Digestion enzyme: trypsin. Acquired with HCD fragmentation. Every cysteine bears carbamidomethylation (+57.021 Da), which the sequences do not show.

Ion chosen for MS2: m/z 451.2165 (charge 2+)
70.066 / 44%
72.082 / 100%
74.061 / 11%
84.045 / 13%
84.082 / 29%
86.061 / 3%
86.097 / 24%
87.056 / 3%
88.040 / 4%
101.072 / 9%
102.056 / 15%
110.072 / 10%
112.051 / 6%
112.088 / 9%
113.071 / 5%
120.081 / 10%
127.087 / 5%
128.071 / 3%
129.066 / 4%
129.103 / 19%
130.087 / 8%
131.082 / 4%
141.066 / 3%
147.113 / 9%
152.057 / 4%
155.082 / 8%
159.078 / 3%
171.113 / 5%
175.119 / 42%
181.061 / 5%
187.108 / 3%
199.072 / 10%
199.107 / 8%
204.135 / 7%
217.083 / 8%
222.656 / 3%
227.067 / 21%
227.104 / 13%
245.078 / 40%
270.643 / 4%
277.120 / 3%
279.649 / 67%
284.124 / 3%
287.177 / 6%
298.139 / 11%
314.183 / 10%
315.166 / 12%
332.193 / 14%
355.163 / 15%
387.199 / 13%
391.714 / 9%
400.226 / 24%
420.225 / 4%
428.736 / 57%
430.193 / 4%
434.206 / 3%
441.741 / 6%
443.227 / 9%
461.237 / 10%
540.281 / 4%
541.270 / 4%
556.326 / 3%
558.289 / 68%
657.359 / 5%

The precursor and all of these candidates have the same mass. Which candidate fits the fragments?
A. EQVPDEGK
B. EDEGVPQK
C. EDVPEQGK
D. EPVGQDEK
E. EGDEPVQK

Answer: C (EDVPEQGK). Matched ions (b and y): 2 for A, 3 for B, 8 for C, 2 for D and 1 for E.

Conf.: near certain, 99%
Fragment assignments: y1 = 147.113 | y2 = 204.135 | y3 = 332.193 | y4 = 461.237 | y5 = 558.289 | y5++ = 279.649 | y6 = 657.359 | b2 = 245.078 | y1-H2O = 129.103 | y1-NH3 = 130.087 | y2-NH3 = 187.108 | y3-H2O = 314.183 | y3-NH3 = 315.166 | y4-H2O = 443.227 | y5-H2O = 540.281 | y5-H2O++ = 270.643 | b2-H2O = 227.067 | a1 = 102.056 | a2 = 217.083 | internal-PE-CO = 199.107 | internal-PE = 227.104 | internal-PEQ = 355.163 | P immonium = 70.066 | V immonium = 72.082 | E-H2O immonium = 84.045 | K-NH3 immonium = 84.082 | D immonium = 88.040 | Q immonium = 101.072